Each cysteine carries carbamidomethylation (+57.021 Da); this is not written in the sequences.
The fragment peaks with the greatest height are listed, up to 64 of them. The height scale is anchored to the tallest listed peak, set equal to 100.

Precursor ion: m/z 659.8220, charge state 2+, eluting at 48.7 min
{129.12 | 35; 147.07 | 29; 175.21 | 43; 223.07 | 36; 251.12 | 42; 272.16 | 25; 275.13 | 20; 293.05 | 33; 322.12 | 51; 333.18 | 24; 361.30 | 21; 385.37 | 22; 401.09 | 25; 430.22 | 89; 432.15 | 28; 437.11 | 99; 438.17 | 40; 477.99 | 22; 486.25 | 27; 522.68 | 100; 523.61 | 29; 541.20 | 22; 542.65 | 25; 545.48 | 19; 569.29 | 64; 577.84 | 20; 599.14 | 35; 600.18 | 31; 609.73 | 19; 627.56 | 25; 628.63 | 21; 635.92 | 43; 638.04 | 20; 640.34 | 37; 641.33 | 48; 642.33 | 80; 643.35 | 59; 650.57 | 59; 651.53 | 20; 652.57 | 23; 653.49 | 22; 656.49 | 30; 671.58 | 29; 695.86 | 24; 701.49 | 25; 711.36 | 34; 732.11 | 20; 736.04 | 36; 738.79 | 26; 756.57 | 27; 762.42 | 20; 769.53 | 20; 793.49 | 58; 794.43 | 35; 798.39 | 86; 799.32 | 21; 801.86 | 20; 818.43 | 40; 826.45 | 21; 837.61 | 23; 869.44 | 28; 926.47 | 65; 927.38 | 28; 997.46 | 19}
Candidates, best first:
  SYAAGASAAPAEPR, probability 99%
PTMs: none | Elemental formula: C56H87N17O20 | Explained intensity: 30% | Organism: Mus musculus | Measured neutral mass: 1317.629 Da | Order not shown by the fragments: S1-Y2, P10-A11
Ion assignments: y_1+ at 175.21, a_2+ at 223.07, b_2+ at 251.12, y_2+ at 272.16, b_3+ at 322.12, y_3+ at 401.09, b_5-H2O+ at 432.15, y_5+ at 569.29, y_6+ at 640.34, precursor-H2O++ at 650.57, y_7+ at 711.36, y_8+ at 798.39, y_8+ 13C at 799.32, y_9+ at 869.44, y_10+ at 926.47, y_10+ 13C at 927.38, y_11+ at 997.46

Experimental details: The sample was sourced from Mus musculus. Sample conditions: material: foetal testis; time: embryonic day 16.5; genotype: wild type; treatment: benzonase; extract: anti-HA immunoprecipitation. Proteins were subjected to digestion with trypsin. Peptides were fragmented with HCD and the spectra were recorded on Orbitrap Fusion Lumos. MS2 resolution: low (0.5 m/z tolerance).